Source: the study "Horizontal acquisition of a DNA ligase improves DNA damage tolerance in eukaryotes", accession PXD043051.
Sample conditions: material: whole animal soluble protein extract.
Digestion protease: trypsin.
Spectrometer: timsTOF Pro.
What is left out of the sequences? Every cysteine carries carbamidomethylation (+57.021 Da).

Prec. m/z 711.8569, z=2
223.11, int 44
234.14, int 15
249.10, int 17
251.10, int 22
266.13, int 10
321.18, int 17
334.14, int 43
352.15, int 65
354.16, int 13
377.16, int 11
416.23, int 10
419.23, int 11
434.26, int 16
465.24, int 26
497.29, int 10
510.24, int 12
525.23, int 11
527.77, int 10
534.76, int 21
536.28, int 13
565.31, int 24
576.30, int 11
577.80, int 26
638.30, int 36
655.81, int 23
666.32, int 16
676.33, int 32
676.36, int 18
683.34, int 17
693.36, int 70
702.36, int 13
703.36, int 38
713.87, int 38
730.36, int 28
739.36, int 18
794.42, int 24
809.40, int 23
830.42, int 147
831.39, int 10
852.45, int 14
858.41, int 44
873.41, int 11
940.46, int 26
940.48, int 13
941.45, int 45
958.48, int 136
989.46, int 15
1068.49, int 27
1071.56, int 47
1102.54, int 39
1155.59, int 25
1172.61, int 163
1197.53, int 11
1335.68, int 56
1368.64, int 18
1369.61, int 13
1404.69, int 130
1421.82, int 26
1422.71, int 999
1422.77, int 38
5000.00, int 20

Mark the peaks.
223.11 (a2) | 234.14 (y2) | 251.10 (b2) | 266.13 (int. QH) | 321.18 (y3) | 334.14 (b3-18) | 352.15 (b3) | 434.26 (y4) | 465.24 (b4) | 525.23 (int. QHQM) | 527.77 (y9-17^2) | 536.28 (y9^2) | 565.31 (y5) | 577.80 (y10-18^2) | 676.33 (y6-17) | 693.36 (y6) | 702.36 (a6) | 730.36 (b6) | 830.42 (y7) | 858.41 (b7) | 940.46 (y8-18) | 941.45 (y8-17) | 958.48 (y8) | 989.46 (b8) | 1071.56 (y9) | 1102.54 (b9) | 1155.59 (y10-17) | 1172.61 (y10) | 1335.68 (y11) | 1422.71 (prec)

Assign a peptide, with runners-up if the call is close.
SYTIQHQMLSSK - 99%

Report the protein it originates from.
Neurobeachin-like protein (EDS130_LOCUS16944, A0A814JSJ8, Adineta ricciae), residues 537 to 548 (shared; other genes: 9).

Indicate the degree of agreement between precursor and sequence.
Calculation gives m/z 711.8559, hence an error of +1.4 ppm.

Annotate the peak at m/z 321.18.
That peak, m/z 321.18, is y3: the last 3 residues (SSK), charge 1+.